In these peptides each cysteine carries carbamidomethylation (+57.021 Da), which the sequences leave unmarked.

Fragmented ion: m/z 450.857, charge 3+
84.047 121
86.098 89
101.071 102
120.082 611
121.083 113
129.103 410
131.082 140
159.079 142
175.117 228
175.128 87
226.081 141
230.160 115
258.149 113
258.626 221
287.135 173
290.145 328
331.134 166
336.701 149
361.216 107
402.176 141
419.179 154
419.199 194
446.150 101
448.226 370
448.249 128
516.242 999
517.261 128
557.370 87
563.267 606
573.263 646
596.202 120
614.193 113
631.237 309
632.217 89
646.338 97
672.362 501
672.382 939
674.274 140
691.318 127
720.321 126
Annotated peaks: 175.117 [y1 +R], 290.145 [y2 +D], 516.242 [y4 +PE], 258.626 [y4²⁺], 573.263 [y5 +G], 287.135 [y5²⁺], 720.321 [y6 +F], 446.150 [b4], 631.237 [b7 +AGG], 614.193 [b7-NH3], 101.071 [imm. Q], 120.082 [imm. F]
Candidate: DSQDAGGFGPEDR 0.99
PTMs: none
Chemical formula: C54H79N17O24
From protein: Plectin (PLEC, Q15149)
Location: 1076-1088
Taxon: Homo sapiens

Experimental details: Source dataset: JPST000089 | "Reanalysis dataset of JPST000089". Biological source: Homo sapiens. Fibroblast protein digest analysed without prefractionation on a 2 m monolithic silica C18 capillary column, TripleTOF 5600; searched with ProteinPilot, X!Tandem and Comet against UniProt/Swiss-Prot human, 1% FDR by target-decoy. Recorded for this sample: strain: TIG-120; material: dermal fibroblast cells. The peptides come from proteins digested with trypsin. Spectrometer: TripleTOF 5600.